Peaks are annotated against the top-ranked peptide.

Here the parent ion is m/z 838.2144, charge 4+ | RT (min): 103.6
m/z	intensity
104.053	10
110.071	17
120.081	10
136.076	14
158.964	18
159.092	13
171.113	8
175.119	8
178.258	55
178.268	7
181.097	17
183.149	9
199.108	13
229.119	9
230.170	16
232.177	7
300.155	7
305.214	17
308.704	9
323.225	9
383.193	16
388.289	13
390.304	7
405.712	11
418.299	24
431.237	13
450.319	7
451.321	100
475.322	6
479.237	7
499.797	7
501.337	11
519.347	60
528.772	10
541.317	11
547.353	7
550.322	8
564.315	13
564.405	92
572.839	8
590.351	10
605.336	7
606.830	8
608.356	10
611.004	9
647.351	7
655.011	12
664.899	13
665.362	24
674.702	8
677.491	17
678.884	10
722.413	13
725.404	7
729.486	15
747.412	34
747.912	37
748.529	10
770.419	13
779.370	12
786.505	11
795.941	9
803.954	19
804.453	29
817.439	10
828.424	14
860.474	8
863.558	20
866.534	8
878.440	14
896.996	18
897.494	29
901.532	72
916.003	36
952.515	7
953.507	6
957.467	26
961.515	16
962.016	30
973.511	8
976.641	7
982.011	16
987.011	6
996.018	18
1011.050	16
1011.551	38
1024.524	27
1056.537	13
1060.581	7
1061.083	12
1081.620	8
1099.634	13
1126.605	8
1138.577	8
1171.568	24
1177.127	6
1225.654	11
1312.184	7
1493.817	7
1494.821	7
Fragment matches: 175.12 = y1 +R; 431.24 = y4 +AAN; 770.42 = y7 +PLE; 678.88 = y10++ +D[Dehydrated]GK[TMTpro]; 1493.82 = y11 +H; 747.41 = y11++; 803.95 = y12++ +L; 897.00 = y13++ +W; 961.52 = y14++ +E; 1011.05 = y15++ +V; 1060.58 = y16++ +V; 418.30 = b1 +[TMTpro]-L; 519.35 = b2 +T; 729.49 = b4 +PI; 786.51 = b5 +G; 901.53 = b6 +D; 1099.63 = b8 +PT; 952.52 = y14-H2O++; 501.34 = b2-H2O; 1081.62 = b8-H2O; 390.30 = a1; 383.19 = PIGD internal; 104.05 = immonium M; 110.07 = immonium H; 159.09 = immonium W; 305.21 = intact tag; 747.91 = y11++ isotope; 804.45 = y12++ isotope; 897.49 = y13++ isotope; 962.02 = y14++ isotope; 1011.55 = y15++ isotope; 1061.08 = y16++ isotope; 1494.82 = y11 isotope
Matches: {"[TMTpro]-LTPIGDPTMVVEWLHD[Dehydrated]GK[TMTpro]PLEAANR": "85%"}
Molecular formula: C139[13C]14H243N35[15N]4O42S | Share of listed intensity explained: 39% | Backbone bonds with an ion: 16 of 24 | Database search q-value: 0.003 | Protein match: Titin (Ttn, A2ASS6) | Residues: 1732-1756 | Organism: Mus musculus | Neutral mass: 3348.828 Da

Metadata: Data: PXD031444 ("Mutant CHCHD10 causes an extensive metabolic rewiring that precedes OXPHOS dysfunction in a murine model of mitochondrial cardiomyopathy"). The sample was taken from Mus musculus. Recorded for this sample: material: heart. Protein cleavage by trypsin. The instrument in this experiment was Orbitrap Fusion Lumos; ions were fragmented by HCD.